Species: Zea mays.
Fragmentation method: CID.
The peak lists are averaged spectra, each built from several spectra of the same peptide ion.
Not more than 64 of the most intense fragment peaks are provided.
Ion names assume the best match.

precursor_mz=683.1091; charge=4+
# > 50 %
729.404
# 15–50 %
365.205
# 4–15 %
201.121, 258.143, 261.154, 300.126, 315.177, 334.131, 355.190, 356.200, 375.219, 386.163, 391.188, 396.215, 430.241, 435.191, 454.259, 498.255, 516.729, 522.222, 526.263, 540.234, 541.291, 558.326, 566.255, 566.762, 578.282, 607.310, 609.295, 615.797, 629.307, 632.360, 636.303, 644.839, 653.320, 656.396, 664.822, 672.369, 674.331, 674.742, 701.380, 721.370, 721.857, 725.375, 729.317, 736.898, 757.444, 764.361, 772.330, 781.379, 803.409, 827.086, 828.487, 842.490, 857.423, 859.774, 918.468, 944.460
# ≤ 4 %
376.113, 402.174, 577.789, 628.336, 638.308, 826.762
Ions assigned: y3 +VEK at 375.22, y6 +SAV at 632.36, y7 +P at 729.40, y7++ at 365.21, y8 +L at 842.49, y12++ at 644.84, y13++ +L at 701.38, y14++ +A at 736.90, y17++ +TDF at 918.47, b4 at 386.16, b6 +PG at 540.23, b7 +L at 653.32, b8 +Q at 781.38, y2-H2O at 258.14, y7-H2O++ at 356.20, b6-H2O at 522.22, int LF at 261.15, int ANN at 300.13, int DFA at 334.13, int PSAV at 355.19, int PGLQ at 396.22, int PSAVV at 454.26, int PNPGLQ at 607.31
Candidate: SSPNPGLQITDFALFANNLPSAVVEK (prob. 90%)
Chemical formula: C123H193N31O39
Calculated mass: 2728.4072 Da
Matched intensity: 53%
Backbone bonds with an ion: 12 of 25
Stretches of unproven order: S1-N4, P5-G6, T10-F12, F15-N18, S21-V23, V24-K26